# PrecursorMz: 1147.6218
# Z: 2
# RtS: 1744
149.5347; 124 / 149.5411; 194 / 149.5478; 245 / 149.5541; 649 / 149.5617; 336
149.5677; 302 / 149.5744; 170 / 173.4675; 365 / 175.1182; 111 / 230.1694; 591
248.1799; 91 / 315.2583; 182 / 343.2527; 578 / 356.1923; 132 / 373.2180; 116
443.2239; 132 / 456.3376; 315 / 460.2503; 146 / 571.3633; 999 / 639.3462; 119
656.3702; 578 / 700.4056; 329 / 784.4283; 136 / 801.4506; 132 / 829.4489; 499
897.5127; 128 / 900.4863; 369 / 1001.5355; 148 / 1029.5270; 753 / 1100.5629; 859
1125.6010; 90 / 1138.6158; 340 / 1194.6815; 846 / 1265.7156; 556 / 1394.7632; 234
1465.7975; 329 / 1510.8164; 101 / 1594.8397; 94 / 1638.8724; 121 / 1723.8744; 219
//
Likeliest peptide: (tmt)-LLDEEAEAPSLLQPVSPTR, probability 99%
Chemical formula: C98[13C]4H169N24[15N]O34; Precursor error: -3.4 ppm; Share of listed intensity explained: 80%; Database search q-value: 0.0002; Protein: Transporter-like protein (CTHT_0041890, G0SAD5); Protein positions: 265-283; Protein's organism: Chaetomium thermophilum; Order not fixed by the main ion series: P9-L11, P14-V15, P17-T18
Fragment ions: y1 at 175.1182, whole tag at 230.1694, a1 at 315.2583, b1 at 343.2527, y3-NH3 at 356.1923, y3 at 373.2180, y4-NH3 at 443.2239, b2 at 456.3376, y4 at 460.2503, b3 at 571.3633, y6-NH3 at 639.3462, y6 at 656.3702, b4 at 700.4056, y7 at 784.4283, a5 at 801.4506, b5 at 829.4489, y8 at 897.5127, b6 at 900.4863, a7 at 1001.5355, b7 at 1029.5270, b8 at 1100.5629, prec-H2O 2+ at 1138.6158, y11 at 1194.6815, y12 at 1265.7156, y13 at 1394.7632, y14 at 1465.7975, b12 at 1510.8164, y15 at 1594.8397, b13 at 1638.8724, y16 at 1723.8744

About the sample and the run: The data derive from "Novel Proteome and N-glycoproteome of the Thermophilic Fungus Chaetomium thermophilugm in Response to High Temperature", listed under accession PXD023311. The specimen is from Thermochaetoides thermophila. The sample: strain: CGMCC 3.17990; material: mycelium; medium: CCM medium; time: 3 days growth; temperature: 30, 50 and 55 °C mixed in one TMT set; fraction: 10. For digestion, trypsin was used. Peptides were fragmented with HCD and the spectra were recorded on Q Exactive Plus.